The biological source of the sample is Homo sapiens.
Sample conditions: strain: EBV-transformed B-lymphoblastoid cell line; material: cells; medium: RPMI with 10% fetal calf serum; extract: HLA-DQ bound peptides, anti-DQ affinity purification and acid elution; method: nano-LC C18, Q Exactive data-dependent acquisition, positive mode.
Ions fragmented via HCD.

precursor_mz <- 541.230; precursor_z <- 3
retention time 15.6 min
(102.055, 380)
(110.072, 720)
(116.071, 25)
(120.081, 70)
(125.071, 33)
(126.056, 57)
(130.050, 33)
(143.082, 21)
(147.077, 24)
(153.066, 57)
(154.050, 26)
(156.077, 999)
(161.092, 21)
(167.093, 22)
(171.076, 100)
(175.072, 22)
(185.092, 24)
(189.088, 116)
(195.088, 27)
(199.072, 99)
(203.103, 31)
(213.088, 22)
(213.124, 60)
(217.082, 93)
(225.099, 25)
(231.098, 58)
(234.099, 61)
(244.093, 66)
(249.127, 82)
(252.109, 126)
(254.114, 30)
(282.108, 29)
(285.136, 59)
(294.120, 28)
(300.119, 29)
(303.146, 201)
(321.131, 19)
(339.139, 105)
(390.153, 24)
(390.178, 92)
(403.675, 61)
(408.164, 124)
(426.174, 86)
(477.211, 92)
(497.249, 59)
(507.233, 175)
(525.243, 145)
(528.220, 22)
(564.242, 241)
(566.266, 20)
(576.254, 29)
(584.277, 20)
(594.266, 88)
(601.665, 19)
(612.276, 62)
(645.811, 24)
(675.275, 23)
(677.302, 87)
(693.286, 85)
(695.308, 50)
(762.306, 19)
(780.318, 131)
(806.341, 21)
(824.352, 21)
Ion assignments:
102.055 → immonium E
110.072 → immonium H
120.081 → immonium F
147.077 → internal-SS-CO
156.077 → y1
161.092 → internal-ST-CO
167.093 → internal-GH-CO
171.076 → internal-ST-H2O
175.072 → internal-SS
189.088 → internal-ST
195.088 → internal-GH
199.072 → internal-ES-H2O
203.103 → internal-TE-CO
213.088 → internal-TE-H2O
217.082 → internal-ES
225.099 → internal-HS
231.098 → internal-TE
234.099 → b3-H2O
252.109 → b3
285.136 → y2-H2O
303.146 → y2
321.131 → b4-H2O
339.139 → b4
390.178 → y3
408.164 → b5-H2O
426.174 → b5
477.211 → y4
497.249 → a6
507.233 → b6-H2O
525.243 → b6
564.242 → y5
584.277 → a7
594.266 → b7-H2O
612.276 → b7
675.275 → y6-H2O
693.286 → y6
695.308 → b8-H2O
762.306 → y7-H2O
780.318 → y7
824.352 → b9-H2O
Best hit: GGHSSVSTESESSSFH
Conf.: 0.99
Formula: C65H96N20O29
From protein: C-X-C chemokine receptor type 4 (CXCR4, P61073)
Residues: 335-350
Taxon: Homo sapiens
Observed mass: 1620.668 Da
Order taken from the database: G1-H3, T8-E9